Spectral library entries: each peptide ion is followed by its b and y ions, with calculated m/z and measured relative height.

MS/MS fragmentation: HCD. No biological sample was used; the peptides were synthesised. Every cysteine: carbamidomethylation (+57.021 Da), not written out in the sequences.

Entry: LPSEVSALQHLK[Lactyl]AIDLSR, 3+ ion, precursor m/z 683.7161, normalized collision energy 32
(175.12) 23 <y1> / (211.14) 16 <b2>
(262.15) 2 <y2> / (298.18) 10 <b3>
(375.24) 24 <y3> / (427.22) 13 <b4>
(490.26) 18 <y4> / (494.30) 5 <y8^2+>
(526.29) 9 <b5> / (531.78) 4 <b10^2+>
(562.82) 15 <y9^2+> / (603.35) 3 <y5>
(613.32) 4 <b6> / (626.85) 3 <y10^2+>
(674.38) 30 <y6> / (684.36) 100 <b7>
(718.91) 14 <y12^2+> / (762.43) 34 <y13^2+>
(780.44) 1 <b14^2+> / (811.96) 34 <y14^2+>
(874.50) 27 <y7> / (876.49) 26 <y15^2+>
(920.00) 43 <y16^2+> / (925.50) 2 <b9>
(968.53) 9 <y17^2+> / (987.58) 18 <y8>
(1062.56) 1 <b10> / (1124.64) 13 <y9>
(1252.70) 12 <y10> / (1365.78) 2 <y11>
(1436.82) 3 <y12> / (1446.80) 1 <b13>
(1523.85) 2 <y13>

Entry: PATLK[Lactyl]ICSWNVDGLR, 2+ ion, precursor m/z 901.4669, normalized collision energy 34
(169.10) 46 <b2> / (175.12) 43 <y1>
(270.14) 86 <b3> / (288.20) 5 <y2>
(345.22) 100 <y3> / (383.23) 25 <b4>
(460.25) 17 <y4> / (559.32) 6 <y5>
(583.34) 34 <b5> / (673.36) 16 <y6>
(696.43) 10 <b6> / (859.44) 22 <y7>
(946.47) 41 <y8> / (1129.57) 4 <b9>

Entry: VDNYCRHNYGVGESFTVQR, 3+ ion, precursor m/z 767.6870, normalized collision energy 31
(175.12) 42 <y1> / (303.18) 3 <y2>
(329.15) 3 <b3> / (402.25) 7 <y3>
(462.23) 3 <y8^2+> / (503.29) 6 <y4>
(650.36) 8 <y5> / (678.83) 5 <y12^2+>
(737.39) 18 <y6> / (747.36) 100 <y13^2+>
(866.44) 5 <y7> / (923.46) 96 <y8>
(1022.53) 27 <y9> / (1079.55) 71 <y10>
(1242.61) 31 <y11> / (1356.65) 19 <y12>

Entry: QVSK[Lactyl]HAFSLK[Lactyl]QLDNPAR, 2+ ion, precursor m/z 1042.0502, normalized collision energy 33
(175.12) 41 <y1> / (228.13) 16 <b2>
(315.17) 10 <b3> / (343.21) 18 <y3>
(457.25) 83 <y4> / (572.28) 12 <y5>
(607.33) 19 <y10^2+> / (652.34) 8 <b5>
(685.36) 14 <y6> / (723.38) 8 <b6>
(784.91) 29 <y13^2+> / (813.42) 26 <y7>
(884.97) 6 <y14^2+> / (928.49) 12 <y15^2+>
(1013.54) 32 <y8> / (1070.56) 7 <b9>
(1126.62) 15 <y9> / (1213.65) 63 <y10>
(1360.72) 79 <y11> / (1431.76) 100 <y12>
(1568.82) 44 <y13> / (1855.97) 10 <y15>

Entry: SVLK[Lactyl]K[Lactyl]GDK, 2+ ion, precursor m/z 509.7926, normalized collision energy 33
(147.11) 13 <y1> / (187.11) 33 <b2>
(262.14) 5 <y2> / (300.19) 2 <b3>
(319.16) 11 <y3> / (360.20) 1 <y5^2+>
(416.74) 21 <y6^2+> / (466.28) 3 <y7^2+>
(500.31) 1 <b4> / (519.28) 44 <y4>
(719.39) 52 <y5> / (832.48) 100 <y6>
(931.55) 2 <y7>

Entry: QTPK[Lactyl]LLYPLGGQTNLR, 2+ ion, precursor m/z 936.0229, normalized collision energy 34
(175.12) 7 <y1> / (230.11) 3 <b2>
(288.20) 2 <y2> / (327.17) 3 <b3>
(402.25) 1 <y3> / (478.27) 2 <y9^2+>
(503.29) 2 <y4> / (527.28) 2 <b4>
(559.80) 1 <y10^2+> / (631.35) 1 <y5>
(640.37) 2 <b5> / (688.37) 2 <y6>
(745.40) 8 <y7> / (753.45) 1 <b6>
(821.47) 3 <y14^2+> / (858.48) 3 <y8>
(916.51) 4 <b7> / (955.53) 100 <y9>
(1118.60) 51 <y10> / (1231.68) 32 <y11>
(1344.76) 18 <y12> / (1544.88) 2 <y13>
(1641.93) 14 <y14>

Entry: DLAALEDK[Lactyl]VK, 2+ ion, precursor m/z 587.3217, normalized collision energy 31
(147.11) 17 <y1> / (229.12) 100 <b2>
(246.18) 5 <y2> / (300.16) 63 <b3>
(345.69) 1 <y5^2+> / (371.19) 20 <b4>
(402.23) 5 <y6^2+> / (437.75) 2 <y7^2+>
(446.30) 13 <y3> / (473.27) 1 <y8^2+>
(484.28) 2 <b5> / (529.81) 1 <y9^2+>
(561.32) 25 <y4> / (613.32) 1 <b6>
(690.37) 44 <y5> / (803.45) 54 <y6>
(874.49) 59 <y7> / (928.46) 1 <b8>
(945.53) 55 <y8>

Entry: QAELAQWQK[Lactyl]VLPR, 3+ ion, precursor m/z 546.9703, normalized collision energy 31
(175.12) 92 <y1> / (200.10) 25 <b2>
(272.17) 93 <y2> / (329.15) 34 <b3>
(385.26) 38 <y3> / (406.75) 2 <y6^2+>
(442.23) 17 <b4> / (484.32) 85 <y4>
(499.79) 3 <y7^2+> / (513.27) 23 <b5>
(578.29) 1 <b9^2+> / (641.33) 21 <b6>
(684.44) 100 <y5> / (720.40) 2 <y11^2+>
(812.50) 36 <y6> / (827.40) 4 <b7>
(955.46) 10 <b8> / (998.58) 20 <y7>
(1126.64) 2 <y8> / (1155.58) 4 <b9>

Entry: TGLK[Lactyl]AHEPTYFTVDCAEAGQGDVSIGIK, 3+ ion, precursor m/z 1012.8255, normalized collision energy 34
(147.11) 23 <y1> / (260.20) 8 <y2>
(317.22) 43 <y3> / (430.30) 22 <y4>
(472.28) 5 <b4> / (517.33) 45 <y5>
(585.79) 19 <b10^2+> / (616.40) 27 <y6>
(659.33) 13 <b11^2+> / (680.37) 27 <b6>
(709.85) 14 <b12^2+> / (731.43) 11 <y7>
(788.45) 46 <y8> / (809.42) 73 <b7>
(906.47) 8 <b8> / (916.51) 10 <y9>
(973.53) 100 <y10> / (1007.52) 29 <b9>
(1032.47) 19 <b18^2+> / (1044.57) 63 <y11>
(1170.58) 45 <b10> / (1173.61) 35 <y12>
(1244.65) 17 <y13> / (1317.65) 35 <b11>
(1418.70) 13 <b12> / (1517.76) 14 <b13>
(1632.79) 14 <b14>

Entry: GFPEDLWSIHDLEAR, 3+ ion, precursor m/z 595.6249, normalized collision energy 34
(175.12) 68 <y1> / (205.10) 17 <b2>
(246.16) 88 <y2> / (370.69) 52 <y6^2+>
(375.20) 17 <y3> / (488.28) 65 <y4>
(591.78) 6 <b10^2+> / (603.31) 100 <y5>
(649.30) 12 <b11^2+> / (740.37) 77 <y6>
(742.36) 9 <y12^2+> / (770.36) 6 <b13^2+>

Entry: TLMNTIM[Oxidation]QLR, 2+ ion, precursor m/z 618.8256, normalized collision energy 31
(175.12) 86 <y1> / (215.14) 100 <b2>
(288.20) 21 <y2> / (338.69) 4 <y5^2+>
(346.18) 18 <b3> / (389.22) 3 <y6^2+>
(416.26) 14 <y3> / (446.24) 11 <y7^2+>
(460.22) 7 <b4> / (511.76) 5 <y8^2+>
(563.30) 36 <y4> / (568.30) 2 <y9^2+>
(676.38) 24 <y5> / (777.43) 21 <y6>
(891.47) 62 <y7> / (949.45) 5 <b8>
(1022.51) 40 <y8> / (1062.53) 3 <b9>
(1135.60) 1 <y9>

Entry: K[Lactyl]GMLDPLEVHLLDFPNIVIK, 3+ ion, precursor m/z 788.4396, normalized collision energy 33
(147.11) 19 <y1> / (258.14) 76 <b2>
(260.20) 25 <y2> / (359.27) 16 <y3>
(389.19) 100 <b3> / (472.35) 4 <y4>
(502.27) 8 <b4> / (586.39) 2 <y5>
(596.81) 6 <b10^2+> / (617.30) 22 <b5>
(653.35) 2 <b11^2+> / (654.89) 10 <y11^2+>
(683.45) 22 <y6> / (704.42) 2 <y12^2+>
(767.40) 6 <b13^2+> / (768.94) 4 <y13^2+>
(827.43) 4 <b7> / (830.51) 25 <y7>
(840.94) 4 <b14^2+> / (874.01) 36 <y15^2+>
(931.52) 8 <y16^2+> / (945.54) 22 <y8>
(956.48) 6 <b8> / (988.07) 3 <y17^2+>
(1053.59) 4 <y18^2+> / (1055.54) 8 <b9>
(1058.62) 32 <y9> / (1082.10) 6 <y19^2+>
(1171.71) 25 <y10> / (1308.77) 30 <y11>
(1407.84) 6 <y12> / (1418.77) 2 <b12>
(1533.80) 2 <b13> / (1536.88) 3 <y13>
(1680.87) 4 <b14>